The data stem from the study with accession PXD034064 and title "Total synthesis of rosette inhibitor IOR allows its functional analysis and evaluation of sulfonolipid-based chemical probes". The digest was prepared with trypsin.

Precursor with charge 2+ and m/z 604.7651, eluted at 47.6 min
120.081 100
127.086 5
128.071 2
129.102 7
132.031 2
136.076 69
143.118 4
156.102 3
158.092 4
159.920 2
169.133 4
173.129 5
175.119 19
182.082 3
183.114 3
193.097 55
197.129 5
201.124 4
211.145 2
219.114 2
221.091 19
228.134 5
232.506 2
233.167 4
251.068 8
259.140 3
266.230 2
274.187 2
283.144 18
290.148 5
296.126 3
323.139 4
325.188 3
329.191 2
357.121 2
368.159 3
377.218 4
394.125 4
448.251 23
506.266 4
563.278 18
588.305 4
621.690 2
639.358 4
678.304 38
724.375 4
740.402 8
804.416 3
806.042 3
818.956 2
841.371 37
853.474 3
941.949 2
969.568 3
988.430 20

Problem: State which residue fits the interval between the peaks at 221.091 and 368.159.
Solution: The peaks are 147.068 apart, matching phenylalanine (F) with residue mass 147.068.

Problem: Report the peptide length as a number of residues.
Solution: 10 residues long.

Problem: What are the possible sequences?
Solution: GYFYDDATTR 0.99

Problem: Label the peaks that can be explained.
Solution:
- F immonium, 120.08
- Y immonium, 136.08
- y1-NH3, 158.09
- y1, 175.12
- a2, 193.10
- b2, 221.09
- y2-NH3, 259.14
- b3, 368.16
- y3, 377.22
- internal-YDD, 394.13
- y4, 448.25
- y5, 563.28
- y6, 678.30
- y7, 841.37
- y8, 988.43

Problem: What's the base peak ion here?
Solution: The peak at m/z 120.081 is assigned to F immonium, which represents the immonium ion of phenylalanine.

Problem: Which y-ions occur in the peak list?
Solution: y1, y3, y4, y5, y6, y7 and y8.